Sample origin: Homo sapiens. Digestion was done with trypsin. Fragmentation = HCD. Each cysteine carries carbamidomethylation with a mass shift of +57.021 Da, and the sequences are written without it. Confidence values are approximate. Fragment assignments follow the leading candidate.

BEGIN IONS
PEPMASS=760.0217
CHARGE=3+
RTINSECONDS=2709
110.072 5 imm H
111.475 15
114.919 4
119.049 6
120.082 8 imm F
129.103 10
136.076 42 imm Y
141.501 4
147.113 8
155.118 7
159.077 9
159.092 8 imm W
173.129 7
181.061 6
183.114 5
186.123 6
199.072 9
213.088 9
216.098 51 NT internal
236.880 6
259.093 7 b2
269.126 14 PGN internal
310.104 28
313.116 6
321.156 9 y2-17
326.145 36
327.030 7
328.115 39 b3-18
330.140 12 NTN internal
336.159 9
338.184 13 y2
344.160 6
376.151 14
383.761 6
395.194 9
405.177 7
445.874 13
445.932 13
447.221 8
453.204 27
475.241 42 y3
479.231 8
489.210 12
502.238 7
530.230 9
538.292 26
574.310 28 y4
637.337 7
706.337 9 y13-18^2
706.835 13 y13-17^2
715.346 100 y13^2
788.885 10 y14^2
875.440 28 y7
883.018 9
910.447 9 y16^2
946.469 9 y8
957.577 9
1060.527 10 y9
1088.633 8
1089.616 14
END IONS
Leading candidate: EESIWGFPGNTNADSVVHYR
Probability: 0.99
Alternatives: nothing close
Elemental formula: C101H144N28O33
Calculated mass: 2277.0451 Da
Mass error: -0.8 ppm
Matched intensity: 53%
Backbone bonds with an ion: 10 of 19